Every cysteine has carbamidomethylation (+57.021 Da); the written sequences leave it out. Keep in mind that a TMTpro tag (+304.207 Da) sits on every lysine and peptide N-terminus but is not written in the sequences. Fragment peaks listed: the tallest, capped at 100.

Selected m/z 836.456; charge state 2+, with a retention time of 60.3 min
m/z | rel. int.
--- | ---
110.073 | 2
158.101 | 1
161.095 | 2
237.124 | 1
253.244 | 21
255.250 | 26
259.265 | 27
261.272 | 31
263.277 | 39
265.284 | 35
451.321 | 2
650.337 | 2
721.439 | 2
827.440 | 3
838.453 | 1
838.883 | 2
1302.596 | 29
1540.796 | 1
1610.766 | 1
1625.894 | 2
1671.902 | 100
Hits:
1. DETAETGNVK | very likely
Chemical formula: C58[13C]14H120N14[15N]4O26
Monoisotopic mass: 1670.8972 Da
Bonds covered: 3 of 9
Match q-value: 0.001
Peak annotations:
451.32 y(1)
721.44 y(4)
650.34 b(3)
827.44 prec-H2O++
1671.90 prec

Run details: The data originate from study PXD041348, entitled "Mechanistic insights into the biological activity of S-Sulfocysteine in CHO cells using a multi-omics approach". The sample comes from Cricetulus griseus. Conditions of this sample: run type: fraction series; strain: CHO-K1 GS; material: cells; extract: tryptic peptides, high pH reversed-phase fraction; fraction: fraction 1. Enzyme: trypsin. MS/MS acquired on timsTOF Pro.